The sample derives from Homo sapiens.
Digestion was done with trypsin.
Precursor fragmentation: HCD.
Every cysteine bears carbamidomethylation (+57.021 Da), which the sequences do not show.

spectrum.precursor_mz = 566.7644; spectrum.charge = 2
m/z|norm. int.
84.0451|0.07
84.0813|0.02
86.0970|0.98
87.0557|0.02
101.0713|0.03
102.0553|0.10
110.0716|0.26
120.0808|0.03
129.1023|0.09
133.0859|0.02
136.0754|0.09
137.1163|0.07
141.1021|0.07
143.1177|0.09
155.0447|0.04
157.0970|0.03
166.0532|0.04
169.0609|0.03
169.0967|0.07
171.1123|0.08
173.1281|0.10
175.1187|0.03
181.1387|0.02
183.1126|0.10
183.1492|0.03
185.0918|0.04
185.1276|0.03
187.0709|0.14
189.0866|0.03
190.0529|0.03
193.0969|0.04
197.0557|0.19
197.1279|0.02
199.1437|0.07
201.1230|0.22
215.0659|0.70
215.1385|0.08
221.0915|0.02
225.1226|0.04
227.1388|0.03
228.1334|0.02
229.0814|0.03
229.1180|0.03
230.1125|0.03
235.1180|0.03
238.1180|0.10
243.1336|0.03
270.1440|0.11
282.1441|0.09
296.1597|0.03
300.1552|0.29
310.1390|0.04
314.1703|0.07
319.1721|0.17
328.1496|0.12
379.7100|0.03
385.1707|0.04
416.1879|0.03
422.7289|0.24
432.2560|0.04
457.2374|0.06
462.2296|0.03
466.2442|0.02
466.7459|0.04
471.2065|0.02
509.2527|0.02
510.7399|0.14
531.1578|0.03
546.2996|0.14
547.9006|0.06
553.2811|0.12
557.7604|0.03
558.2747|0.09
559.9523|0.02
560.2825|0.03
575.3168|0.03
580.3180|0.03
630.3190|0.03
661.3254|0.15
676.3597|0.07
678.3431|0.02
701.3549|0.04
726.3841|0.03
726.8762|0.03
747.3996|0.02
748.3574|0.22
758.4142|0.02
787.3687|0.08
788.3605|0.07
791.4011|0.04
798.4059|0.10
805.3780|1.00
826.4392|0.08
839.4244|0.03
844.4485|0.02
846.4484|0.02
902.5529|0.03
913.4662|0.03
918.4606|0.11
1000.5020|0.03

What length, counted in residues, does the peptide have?
It contains 11 residues.

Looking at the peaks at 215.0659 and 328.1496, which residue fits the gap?
The residue mass of leucine or isoleucine (L/I) is 113.0841, which matches the gap of 113.0837.

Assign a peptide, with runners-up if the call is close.
  (ac)-DGLGSDNIGSR, 0.99

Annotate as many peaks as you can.
y1 175.12
y3 319.17
y4 432.26
y5 546.30
y6 661.33
y7 748.36
y8 805.38
y9 918.46
b2 215.07
b3 328.15
b4 385.17
y8-H2O 787.37
b2-H2O 197.06
b3-H2O 310.14
a2 187.07
a3 300.16
precursor-H2O^2 557.76
internal GL-CO 143.12
internal GL 171.11
internal NI 228.13
L/I immonium 86.10
N immonium 87.06

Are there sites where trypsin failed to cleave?
No missed sites.

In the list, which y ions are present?
y1, y3, y4, y5, y6, y7, y8 and y9.